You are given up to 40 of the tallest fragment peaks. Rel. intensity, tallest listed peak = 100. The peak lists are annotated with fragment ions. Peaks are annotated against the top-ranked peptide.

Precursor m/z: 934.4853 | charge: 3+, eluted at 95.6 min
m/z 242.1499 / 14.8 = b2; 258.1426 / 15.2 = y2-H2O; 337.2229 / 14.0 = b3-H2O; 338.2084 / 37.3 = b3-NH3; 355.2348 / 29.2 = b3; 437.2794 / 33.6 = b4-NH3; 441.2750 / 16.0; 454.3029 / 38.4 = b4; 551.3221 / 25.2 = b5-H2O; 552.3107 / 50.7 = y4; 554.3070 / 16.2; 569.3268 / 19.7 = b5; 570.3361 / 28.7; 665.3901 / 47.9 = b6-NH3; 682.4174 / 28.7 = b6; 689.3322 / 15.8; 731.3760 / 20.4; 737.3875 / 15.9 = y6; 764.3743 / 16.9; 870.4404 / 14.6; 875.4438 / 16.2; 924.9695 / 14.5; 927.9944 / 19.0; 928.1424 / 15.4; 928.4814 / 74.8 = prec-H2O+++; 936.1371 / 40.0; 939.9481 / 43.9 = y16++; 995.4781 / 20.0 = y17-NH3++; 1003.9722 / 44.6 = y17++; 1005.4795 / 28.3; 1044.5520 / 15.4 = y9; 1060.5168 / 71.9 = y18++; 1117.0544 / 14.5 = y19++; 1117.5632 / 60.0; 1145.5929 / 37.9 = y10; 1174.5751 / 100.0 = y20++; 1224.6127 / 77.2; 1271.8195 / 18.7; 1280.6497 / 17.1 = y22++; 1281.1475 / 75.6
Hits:
1) QLLVDILQNDEEFVTGLHNAYIEK [90%]
PTMs: none | Molecular formula: C126H197N31O41 | Theoretical neutral mass: 2800.4283 Da | Cleavages seen: 11 of 23 | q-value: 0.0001 | Residues the ladder does not order: Q1-L2, N9-V14, G16-H18, N19-A20, Y21-K24

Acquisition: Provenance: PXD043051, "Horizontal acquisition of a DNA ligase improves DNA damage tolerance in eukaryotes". The sample analysed here came from Adineta vaga. Protease: trypsin. Instrument: timsTOF Pro.